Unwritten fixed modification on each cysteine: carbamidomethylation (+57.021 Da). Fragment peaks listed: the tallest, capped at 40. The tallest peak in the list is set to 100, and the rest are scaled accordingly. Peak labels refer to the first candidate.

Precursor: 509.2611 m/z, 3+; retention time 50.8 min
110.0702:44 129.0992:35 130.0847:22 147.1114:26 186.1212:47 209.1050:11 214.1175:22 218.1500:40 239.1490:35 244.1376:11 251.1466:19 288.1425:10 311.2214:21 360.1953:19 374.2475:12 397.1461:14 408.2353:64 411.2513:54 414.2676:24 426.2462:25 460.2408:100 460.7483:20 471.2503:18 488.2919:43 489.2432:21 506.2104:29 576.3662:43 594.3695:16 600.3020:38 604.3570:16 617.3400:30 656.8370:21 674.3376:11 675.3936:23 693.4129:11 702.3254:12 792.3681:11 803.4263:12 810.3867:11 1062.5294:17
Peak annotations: 147.1114 is y_1, 374.2475 is y_3, 488.2919 is y_4, 617.3400 is y_5, 803.4263 is y_7, 1062.5294 is y_10, 600.3020 is y_11++, 656.8370 is y_12++, 471.2503 is y_13+++, 214.1175 is b_2, 810.3867 is b_8, 130.0847 is y_1-NH3, 792.3681 is b_8-H2O, 186.1212 is a_2, 397.1461 is HGSD internal, 110.0702 is Imm-H
First choice: NVIHGSDSVENARK
Probability correct: 0.99
Mods: none
Molecular formula: C62H104N22O23
Calculated mass: 1524.7645 Da
Mass error: -2.0 ppm
Intensity explained: 37%
Backbone bonds with an ion: 10 of 13
Precursor neutral mass: 1524.761 Da

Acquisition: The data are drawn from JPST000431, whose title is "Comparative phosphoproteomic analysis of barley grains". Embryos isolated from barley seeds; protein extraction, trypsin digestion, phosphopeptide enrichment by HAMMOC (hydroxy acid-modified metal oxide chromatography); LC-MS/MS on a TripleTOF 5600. Recorded for this sample: organism: Hordeum vulgare; material: seed embryo; extract: phosphopeptide enrichment (HAMMOC). The protein sample was treated with trypsin for digestion. Data were collected on TripleTOF 5600.